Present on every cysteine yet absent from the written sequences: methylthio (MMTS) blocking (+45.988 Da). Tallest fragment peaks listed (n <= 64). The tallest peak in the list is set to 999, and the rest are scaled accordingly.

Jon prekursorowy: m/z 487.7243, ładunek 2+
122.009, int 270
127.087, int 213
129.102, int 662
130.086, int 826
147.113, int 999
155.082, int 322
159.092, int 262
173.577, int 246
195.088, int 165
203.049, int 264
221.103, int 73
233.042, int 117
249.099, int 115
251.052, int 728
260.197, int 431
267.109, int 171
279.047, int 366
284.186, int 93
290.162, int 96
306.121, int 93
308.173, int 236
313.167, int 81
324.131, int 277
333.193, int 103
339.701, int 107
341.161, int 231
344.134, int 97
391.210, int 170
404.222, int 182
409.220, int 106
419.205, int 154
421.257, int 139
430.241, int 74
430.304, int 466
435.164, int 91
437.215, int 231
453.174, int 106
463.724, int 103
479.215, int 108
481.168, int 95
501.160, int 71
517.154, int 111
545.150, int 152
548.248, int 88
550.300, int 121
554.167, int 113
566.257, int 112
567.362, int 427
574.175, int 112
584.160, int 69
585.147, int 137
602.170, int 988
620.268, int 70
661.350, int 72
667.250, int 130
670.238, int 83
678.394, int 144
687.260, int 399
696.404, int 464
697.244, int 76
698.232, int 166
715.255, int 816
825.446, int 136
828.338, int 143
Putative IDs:
1. CEEHGIIK, very high, 99%
Formula: C40H67N11O13S2; Matched intensity: 73%; Bonds covered: 7 of 7; From protein: Major urinary protein 4 (Mup4, P11590); Protein positions: 154-161; Protein's organism: Mus musculus; Specificity: one end was not made by the enzyme
Fragment assignments: a1 (122.009), y1-18 (129.102), y1-17 (130.086), y1 (147.113), HG internal (195.088), EH-18 internal (249.099), a2 (251.052), y2 (260.197), EH internal (267.109), b2 (279.047), y5^2+ (284.186), EHG-18 internal (306.121), HGI internal (308.173), EHG internal (324.131), y6-18^2+ (339.701), y7-18^2+ (404.222), HGII internal (421.257), y4 (430.304), EHGI internal (437.215), EEHG internal (453.174), precursor-17^2+ (479.215), a4 (517.154), b4 (545.150), y5 (567.362), a5 (574.175), b5-18 (584.160), b5 (602.170), y6-18 (678.394), a6 (687.260), y6 (696.404), b6-18 (697.244), b6 (715.255), y7 (825.446), b7 (828.338)

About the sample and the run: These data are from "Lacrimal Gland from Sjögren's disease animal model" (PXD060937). Species sampled: Mus musculus. The sample: material: lacrimal gland; strain: NOR/LtJ (NOD-derived); health: Sjögren's disease model (dry eye); time: 38 weeks of age; extract: urea lysate, S-Trap tryptic digest. The protease here was trypsin. Spectra were acquired by HCD fragmentation; the instrument was Orbitrap Fusion ETD.